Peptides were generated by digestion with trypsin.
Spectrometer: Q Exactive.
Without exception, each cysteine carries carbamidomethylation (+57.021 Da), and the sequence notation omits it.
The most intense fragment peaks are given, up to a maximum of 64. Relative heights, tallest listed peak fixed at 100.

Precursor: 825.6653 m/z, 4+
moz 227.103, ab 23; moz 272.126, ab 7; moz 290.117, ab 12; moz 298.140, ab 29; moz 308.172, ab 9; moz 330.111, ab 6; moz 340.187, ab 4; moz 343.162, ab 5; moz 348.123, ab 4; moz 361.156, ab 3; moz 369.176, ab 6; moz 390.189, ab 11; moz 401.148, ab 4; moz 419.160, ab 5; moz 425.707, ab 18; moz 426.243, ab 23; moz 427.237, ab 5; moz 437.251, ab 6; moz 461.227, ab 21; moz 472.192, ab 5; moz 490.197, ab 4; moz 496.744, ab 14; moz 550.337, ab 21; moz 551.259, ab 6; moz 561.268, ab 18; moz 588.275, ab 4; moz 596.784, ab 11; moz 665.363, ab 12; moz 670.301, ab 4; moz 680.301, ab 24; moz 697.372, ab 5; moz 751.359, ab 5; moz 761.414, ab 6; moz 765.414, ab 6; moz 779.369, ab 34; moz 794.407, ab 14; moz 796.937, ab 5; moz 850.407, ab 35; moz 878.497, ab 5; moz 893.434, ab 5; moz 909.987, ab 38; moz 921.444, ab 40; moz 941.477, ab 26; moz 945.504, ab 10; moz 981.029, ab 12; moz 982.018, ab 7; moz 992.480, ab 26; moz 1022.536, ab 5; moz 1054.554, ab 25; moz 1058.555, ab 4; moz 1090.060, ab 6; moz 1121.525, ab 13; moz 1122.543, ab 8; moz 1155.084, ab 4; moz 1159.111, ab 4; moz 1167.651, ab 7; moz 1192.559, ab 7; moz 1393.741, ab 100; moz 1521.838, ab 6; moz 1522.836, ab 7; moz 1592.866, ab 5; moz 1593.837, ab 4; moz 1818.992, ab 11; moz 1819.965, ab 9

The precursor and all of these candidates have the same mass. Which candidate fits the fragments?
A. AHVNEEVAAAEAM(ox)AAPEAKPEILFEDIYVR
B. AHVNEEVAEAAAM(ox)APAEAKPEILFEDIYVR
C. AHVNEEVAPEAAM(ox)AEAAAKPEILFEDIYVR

Option A. Series b and y, matched ions: 33 for A, 28 for B and 20 for C.

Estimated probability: 0.99
Matched peaks:
ion	m/z
PE internal	227.103
AAE internal	272.126
AM(ox)A internal	290.117
APE internal	298.140
b3	308.172
EAM(ox)-H2O internal	330.111
PEI internal	340.187
VNE internal	343.162
EAM(ox) internal	348.123
AM(ox)AA internal	361.156
AAPE internal	369.176
b7++	390.189
AEAM(ox) internal	419.160
b8++	425.707
y3	437.251
b9++	461.227
b10++	496.744
y4	550.337
b5	551.259
b11++	561.268
b12-NH3++	588.275
b12++	596.784
y5	665.363
b13++	670.301
b6	680.301
y11++	697.372
y12++	761.414
b7	779.369
y6	794.407
y13++	796.937
b8	850.407
y15++	909.987
b9	921.444
y7	941.477
y16++	945.504
y17++	981.029
b10	992.480
y8	1054.554
y19++	1090.060
b11	1121.525
y9	1167.651
b12	1192.559
y11	1393.741
y12	1521.838
y12 13C	1522.836
y13	1592.866